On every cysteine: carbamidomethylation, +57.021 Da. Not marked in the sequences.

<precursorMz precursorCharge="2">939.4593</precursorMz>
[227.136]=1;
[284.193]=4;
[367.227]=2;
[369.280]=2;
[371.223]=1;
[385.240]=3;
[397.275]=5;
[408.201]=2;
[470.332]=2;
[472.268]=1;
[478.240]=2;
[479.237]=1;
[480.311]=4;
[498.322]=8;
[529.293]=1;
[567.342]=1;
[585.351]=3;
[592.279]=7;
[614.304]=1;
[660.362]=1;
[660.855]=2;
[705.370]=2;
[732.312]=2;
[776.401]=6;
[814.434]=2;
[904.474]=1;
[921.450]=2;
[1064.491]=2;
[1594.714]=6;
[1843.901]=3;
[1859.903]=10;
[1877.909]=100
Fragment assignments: 478.240 (y4), 592.279 (y5 +N), 705.370 (y6 +L), 776.401 (y7 +A), 904.474 (y8 +Q), 1064.491 (y9 +C), 1594.714 (y15), 284.193 (b3 +IGL), 397.275 (b4 +L), 498.322 (b5 +T), 585.351 (b6 +S), 814.434 (b9 +GGD), 732.312 (y14-H2O++), 480.311 (b5-H2O), 567.342 (b6-H2O), 369.280 (a4), 470.332 (a5), 1877.909 (precursor), 385.240 (GLLT internal)
Possible sequences:
* IGLLTSGGDCQALNATMR	99%
Mods: only the fixed ones
Mass error: -5.0 ppm
Intensity explained: 85%
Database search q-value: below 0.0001
Neutral mass: 1876.904 Da
Order not shown by the fragments: I1-L3, G7-D9, A15-R18

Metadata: The proteins had been digested by trypsin.